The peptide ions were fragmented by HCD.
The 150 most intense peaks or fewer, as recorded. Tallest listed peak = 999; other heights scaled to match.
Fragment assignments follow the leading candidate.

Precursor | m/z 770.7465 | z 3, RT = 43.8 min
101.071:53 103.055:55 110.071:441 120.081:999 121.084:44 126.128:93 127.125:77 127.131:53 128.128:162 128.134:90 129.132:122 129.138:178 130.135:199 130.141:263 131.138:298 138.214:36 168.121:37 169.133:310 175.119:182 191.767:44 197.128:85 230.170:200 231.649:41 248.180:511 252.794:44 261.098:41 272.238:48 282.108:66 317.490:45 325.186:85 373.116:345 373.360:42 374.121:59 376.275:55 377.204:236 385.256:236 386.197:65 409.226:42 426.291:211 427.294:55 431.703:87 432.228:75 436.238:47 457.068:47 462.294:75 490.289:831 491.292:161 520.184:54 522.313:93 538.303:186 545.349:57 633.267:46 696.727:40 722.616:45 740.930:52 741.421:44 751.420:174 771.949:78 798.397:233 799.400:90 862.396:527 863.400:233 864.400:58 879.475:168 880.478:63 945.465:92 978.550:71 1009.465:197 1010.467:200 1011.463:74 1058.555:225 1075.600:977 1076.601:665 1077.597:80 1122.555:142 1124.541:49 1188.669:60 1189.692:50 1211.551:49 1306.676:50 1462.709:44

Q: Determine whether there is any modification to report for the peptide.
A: Yes, the peptide carries oxidation on M3 and carbamidomethylation on C6.

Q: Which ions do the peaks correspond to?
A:
175.119	y1
385.256	y3
522.313	y4
751.420	y6
879.475	y7
978.550	y8
1075.600	y9
538.303	y9²⁺
1188.669	y10
1058.555	y9-NH3
169.133	int. PV-CO
197.128	int. PV
325.186	int. PVQ
373.116	int. PC(cam)D
520.184	int. PC(cam)DF
633.267	int. PC(cam)DFL
101.071	immonium Q
110.071	immonium H
120.081	immonium F
121.084	immonium F isotope
374.121	int. PC(cam)D isotope
880.478	y7 isotope
1076.601	y9 isotope
1077.597	y9 2nd isotope

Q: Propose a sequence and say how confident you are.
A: TKM(ox)IPC(cam)DFLIPVQTQHPIR, almost certain